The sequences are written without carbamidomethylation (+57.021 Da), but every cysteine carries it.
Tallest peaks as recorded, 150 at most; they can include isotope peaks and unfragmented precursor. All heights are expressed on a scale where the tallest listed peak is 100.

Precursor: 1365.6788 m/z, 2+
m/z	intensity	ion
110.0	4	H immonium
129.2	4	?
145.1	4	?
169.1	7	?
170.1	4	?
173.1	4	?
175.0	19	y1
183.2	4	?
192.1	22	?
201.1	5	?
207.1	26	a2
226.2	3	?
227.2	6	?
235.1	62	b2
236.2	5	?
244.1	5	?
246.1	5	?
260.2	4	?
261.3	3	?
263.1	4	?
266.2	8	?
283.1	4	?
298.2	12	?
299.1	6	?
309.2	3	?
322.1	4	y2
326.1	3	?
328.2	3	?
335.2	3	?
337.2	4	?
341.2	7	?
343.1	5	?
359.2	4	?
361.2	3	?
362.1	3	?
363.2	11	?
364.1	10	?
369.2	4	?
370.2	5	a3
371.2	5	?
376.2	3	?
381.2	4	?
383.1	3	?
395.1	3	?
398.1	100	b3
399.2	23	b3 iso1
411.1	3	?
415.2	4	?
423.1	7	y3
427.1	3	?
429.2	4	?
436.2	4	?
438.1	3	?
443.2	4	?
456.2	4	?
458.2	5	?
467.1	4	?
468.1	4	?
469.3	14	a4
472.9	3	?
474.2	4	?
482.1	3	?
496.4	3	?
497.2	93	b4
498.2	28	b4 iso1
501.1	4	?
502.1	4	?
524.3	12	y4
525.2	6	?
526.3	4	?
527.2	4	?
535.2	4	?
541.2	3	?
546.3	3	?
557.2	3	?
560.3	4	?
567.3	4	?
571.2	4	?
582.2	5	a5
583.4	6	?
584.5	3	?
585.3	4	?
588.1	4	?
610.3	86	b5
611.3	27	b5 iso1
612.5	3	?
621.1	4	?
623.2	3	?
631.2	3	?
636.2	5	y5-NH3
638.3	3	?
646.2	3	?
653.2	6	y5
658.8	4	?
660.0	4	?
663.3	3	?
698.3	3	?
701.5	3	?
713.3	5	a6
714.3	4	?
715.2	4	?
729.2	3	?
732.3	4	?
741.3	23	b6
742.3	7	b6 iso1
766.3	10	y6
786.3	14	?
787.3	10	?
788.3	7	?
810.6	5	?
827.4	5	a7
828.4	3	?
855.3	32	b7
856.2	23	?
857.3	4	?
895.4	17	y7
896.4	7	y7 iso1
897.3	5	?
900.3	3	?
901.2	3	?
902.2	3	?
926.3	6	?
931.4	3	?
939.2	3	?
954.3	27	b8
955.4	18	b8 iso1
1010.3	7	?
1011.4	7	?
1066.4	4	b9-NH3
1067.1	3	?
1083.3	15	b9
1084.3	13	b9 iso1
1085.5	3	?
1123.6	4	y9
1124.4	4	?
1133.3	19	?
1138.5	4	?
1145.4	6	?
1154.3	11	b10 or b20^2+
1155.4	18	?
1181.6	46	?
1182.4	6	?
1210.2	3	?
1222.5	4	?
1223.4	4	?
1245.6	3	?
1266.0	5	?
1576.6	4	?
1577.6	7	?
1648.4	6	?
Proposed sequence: (+26)-AHYVLMNVEAPQEVIDELETTFR
Match probability: 90%
Share of listed intensity explained: 53%; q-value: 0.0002; Precursor neutral mass: 2729.343 Da

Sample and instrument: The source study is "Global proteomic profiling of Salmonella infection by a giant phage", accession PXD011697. The sample was taken from Salmonella phage SPN3US. Sample conditions: material: cells; medium: M9CA medium with glucose. The proteins were cleaved with trypsin. Spectra were acquired on Orbitrap Fusion Lumos. The fragment scans are low resolution (about ±0.5 m/z).